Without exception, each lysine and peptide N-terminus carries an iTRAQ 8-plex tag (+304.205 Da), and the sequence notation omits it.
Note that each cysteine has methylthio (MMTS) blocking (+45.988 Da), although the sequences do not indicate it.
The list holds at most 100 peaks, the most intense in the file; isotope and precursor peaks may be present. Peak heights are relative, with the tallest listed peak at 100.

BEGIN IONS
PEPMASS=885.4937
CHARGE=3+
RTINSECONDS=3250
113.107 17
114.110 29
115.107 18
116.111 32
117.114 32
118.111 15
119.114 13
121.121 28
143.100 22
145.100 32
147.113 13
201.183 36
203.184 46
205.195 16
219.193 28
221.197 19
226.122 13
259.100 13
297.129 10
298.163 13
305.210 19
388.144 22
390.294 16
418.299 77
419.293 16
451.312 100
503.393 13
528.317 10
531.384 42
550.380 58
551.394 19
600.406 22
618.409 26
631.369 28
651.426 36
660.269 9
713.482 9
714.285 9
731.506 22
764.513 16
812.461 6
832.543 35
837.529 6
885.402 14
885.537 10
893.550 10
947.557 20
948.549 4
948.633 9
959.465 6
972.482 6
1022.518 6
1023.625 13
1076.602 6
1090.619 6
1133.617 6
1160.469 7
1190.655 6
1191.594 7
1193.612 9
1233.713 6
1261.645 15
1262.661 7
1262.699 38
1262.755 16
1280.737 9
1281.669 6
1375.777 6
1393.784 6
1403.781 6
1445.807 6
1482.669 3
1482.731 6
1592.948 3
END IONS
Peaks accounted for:
ion	m/z
y1+	451.312
y2+	550.380
y3+	651.426
y4+	764.513
y5+	893.550
y10+	1393.784
b1+	418.299
b2+	531.384
b3+	618.409
b4+	731.506
b5+	832.543
b6+	947.557
b7+	1076.602
b8+	1190.655
y9-H2O+	1262.699
y10-H2O+	1375.777
b3-H2O+	600.406
b4-H2O+	713.482
a1+	390.294
a2+	503.393
internal-SGN	259.100
internal-SGNE	388.144
whole tag	305.210
reporter ion	113.107
reporter ion	114.110
reporter ion	115.107
reporter ion	116.111
reporter ion	117.114
reporter ion	118.111
reporter ion	119.114
reporter ion	121.121
Call: LISLTDENALSGNEELTVK (99%)
Modifications: only the fixed ones
Precursor error: -1.6 ppm
Explained intensity: 60%
Bond coverage: 14 of 18
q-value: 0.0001
From protein: Endoplasmin (HSP90B1, P14625)
Organism: Homo sapiens
Order not fixed by the main ion series: L10-E14

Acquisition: In terms of species, the sample is from Homo sapiens. Recorded for this sample: strain: Calu-3; material: cells. Proteolytic enzyme: trypsin. Acquisition instrument: TripleTOF 5600.